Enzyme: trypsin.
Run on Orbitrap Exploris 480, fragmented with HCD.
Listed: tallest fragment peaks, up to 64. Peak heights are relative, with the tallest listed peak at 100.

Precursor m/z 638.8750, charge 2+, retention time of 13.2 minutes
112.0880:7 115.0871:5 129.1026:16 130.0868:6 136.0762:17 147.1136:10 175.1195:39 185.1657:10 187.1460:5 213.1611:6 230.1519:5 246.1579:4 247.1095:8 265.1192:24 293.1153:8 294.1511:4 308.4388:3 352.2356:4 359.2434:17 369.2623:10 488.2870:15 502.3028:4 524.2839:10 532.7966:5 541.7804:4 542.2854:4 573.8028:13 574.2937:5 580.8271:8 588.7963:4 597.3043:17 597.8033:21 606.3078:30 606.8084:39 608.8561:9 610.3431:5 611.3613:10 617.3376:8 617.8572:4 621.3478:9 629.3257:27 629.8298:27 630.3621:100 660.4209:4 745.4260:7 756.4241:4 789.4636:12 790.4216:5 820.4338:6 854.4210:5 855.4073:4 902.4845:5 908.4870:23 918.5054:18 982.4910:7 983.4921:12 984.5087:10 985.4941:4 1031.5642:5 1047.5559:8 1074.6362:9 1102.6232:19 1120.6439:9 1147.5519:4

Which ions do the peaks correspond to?
175.1195 -> y_1 | 246.1579 -> y_2 | 359.2434 -> y_3 | 488.2870 -> y_4 | 617.3376 -> y_5 | 745.4260 -> y_6 | 908.4870 -> y_7 | 532.7966 -> y_8++ | 213.1611 -> b_2 | 369.2623 -> b_3 | 660.4209 -> b_5 | 789.4636 -> b_6 | 918.5054 -> b_7 | 1102.6232 -> b_9 | 1047.5559 -> y_8-NH3 | 524.2839 -> y_8-NH3++ | 580.8271 -> y_9-NH3++ | 352.2356 -> b_3-NH3 | 185.1657 -> a_2 | 1074.6362 -> a_9 | 630.3621 -> prec-NH3++ | 112.0880 -> Imm-R-NH3 | 136.0762 -> Imm-Y

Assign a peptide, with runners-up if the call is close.
VLRYKEELAR [confident]

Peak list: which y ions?
y1, y2, y3, y4, y5, y6, y7 and y8.

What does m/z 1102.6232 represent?
It is b_9 at m/z 1102.6232: the first 9 residues (VLRYKEELA), charge 1+.

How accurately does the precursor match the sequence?
Expected m/z 638.8722; deviation +4.3 ppm.